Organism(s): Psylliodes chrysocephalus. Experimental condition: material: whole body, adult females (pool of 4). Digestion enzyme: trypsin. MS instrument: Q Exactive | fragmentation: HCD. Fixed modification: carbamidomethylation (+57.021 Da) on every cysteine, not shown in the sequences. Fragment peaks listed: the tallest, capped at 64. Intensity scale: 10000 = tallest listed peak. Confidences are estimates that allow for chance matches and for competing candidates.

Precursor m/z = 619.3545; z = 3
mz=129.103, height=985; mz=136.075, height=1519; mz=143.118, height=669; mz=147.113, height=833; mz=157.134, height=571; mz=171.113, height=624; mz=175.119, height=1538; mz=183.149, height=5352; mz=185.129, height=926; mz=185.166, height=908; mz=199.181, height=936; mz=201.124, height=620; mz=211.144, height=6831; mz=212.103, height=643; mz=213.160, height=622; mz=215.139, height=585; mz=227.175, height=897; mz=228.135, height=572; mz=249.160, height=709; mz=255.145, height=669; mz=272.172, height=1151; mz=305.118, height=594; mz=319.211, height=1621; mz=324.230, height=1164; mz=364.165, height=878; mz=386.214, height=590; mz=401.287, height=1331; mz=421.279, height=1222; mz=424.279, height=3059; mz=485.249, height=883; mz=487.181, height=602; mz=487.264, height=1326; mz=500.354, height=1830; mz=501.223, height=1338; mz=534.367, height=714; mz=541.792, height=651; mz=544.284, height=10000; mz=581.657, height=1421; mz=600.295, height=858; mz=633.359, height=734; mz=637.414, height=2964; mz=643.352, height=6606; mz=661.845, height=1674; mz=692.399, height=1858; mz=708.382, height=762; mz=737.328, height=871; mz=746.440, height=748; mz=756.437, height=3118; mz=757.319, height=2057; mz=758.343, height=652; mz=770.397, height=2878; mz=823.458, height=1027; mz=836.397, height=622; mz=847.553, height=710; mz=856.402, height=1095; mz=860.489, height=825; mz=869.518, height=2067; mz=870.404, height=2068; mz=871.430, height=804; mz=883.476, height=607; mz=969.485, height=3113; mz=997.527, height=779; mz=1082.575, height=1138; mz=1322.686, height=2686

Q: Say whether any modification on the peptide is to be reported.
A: No modification to report.

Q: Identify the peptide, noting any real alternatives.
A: LPPLIPDINIGLVHCGK (0.99)

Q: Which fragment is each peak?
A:
129.10: y1-H2O
147.11: y1
183.15: a2
211.14: b2
324.23: int. PLI
364.17: y3
421.28: b4
501.22: y4
534.37: b5
581.66: y16+++
600.30: y5
633.36: int. PPLIPD
661.85: y12++
746.44: b7
770.40: y7
823.46: y15++
883.48: y8
997.53: y9
1322.69: y12